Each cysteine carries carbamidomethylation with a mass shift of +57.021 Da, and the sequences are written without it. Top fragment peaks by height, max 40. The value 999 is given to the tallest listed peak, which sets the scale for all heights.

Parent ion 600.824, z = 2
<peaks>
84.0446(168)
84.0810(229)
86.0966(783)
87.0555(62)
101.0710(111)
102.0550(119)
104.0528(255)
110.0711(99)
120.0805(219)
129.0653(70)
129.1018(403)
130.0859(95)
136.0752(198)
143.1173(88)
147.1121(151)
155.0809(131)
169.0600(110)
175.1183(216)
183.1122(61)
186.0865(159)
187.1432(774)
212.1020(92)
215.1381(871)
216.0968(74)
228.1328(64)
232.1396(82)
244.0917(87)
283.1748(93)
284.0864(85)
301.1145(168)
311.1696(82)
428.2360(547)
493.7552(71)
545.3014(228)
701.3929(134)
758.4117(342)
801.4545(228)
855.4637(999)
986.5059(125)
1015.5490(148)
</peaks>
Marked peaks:
ion	m/z
imm(L/I)	86.10
imm(M)	104.05
internal PG	155.08
y(1)	175.12
a(2)	187.14
internal PGG	212.10
b(2)	215.14
internal PGGV	311.17
y(9)++	428.24
y(10)++	493.76
y(5)	545.30
y(7)	701.39
y(8)	758.41
y(9)	855.46
y(10)	986.51
Peptide: TLMPGGVSSPVR
Confidence: 99%
Modified residues: none
Formula: C51H89N15O16S
Monoisotopic mass: 1199.6332 Da
Intensity explained: 63%
Bonds covered: 6 of 11
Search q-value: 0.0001
Observed mass: 1199.633 Da

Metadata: The material is from Phaeodactylum tricornutum. The sample: material: cells. The protease used was trypsin. Source instrument: Q Exactive Plus.